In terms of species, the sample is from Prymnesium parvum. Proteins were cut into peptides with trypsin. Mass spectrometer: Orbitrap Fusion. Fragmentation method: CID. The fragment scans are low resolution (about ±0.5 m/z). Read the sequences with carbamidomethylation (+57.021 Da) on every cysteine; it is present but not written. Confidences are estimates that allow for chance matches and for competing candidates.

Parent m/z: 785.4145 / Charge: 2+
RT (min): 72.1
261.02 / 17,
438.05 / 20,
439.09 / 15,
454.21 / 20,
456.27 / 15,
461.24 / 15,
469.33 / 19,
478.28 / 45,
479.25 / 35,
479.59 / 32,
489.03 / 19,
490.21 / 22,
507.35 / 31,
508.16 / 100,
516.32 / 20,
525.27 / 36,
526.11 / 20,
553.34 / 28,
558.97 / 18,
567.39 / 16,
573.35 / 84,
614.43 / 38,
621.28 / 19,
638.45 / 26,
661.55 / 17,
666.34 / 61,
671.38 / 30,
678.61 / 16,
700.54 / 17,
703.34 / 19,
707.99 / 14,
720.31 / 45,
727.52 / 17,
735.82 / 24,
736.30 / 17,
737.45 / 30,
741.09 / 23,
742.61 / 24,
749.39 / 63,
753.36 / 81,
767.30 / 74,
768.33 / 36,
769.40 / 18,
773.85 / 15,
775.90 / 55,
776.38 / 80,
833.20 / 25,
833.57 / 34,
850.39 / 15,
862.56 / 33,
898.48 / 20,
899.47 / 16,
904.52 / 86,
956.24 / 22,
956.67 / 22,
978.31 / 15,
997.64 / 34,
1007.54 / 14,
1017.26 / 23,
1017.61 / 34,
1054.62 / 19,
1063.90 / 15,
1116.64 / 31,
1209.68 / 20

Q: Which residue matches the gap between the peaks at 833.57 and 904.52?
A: The distance between the peaks is 70.95, which fits the residue mass of alanine (A), 71.04.

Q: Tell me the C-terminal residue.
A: Residue: lysine (K).

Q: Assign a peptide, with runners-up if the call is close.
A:
#1 VPAGEVLALM(+15.99)GPSGAGK - 0.99

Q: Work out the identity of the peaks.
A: 454.21 b5, 516.32 y6, 553.34 b6, 558.97 y12 2+, 573.35 y7, 638.45 a7, 666.34 b7, 703.34 y8-NH3, 720.31 y8, 737.45 b8, 776.38 parent-H2O 2+, 833.57 y9, 904.52 y10, 997.64 b10, 1017.61 y11, 1054.62 b11, 1116.64 y12

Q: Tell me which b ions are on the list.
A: b5, b6, b7, b8, b10 and b11.

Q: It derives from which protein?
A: ABC transporter domain-containing protein (AB1Y20_013293, A0AB34IN09), residues 672 to 688.

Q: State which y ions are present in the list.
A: y6, y7, y8, y9, y10, y11 and y12.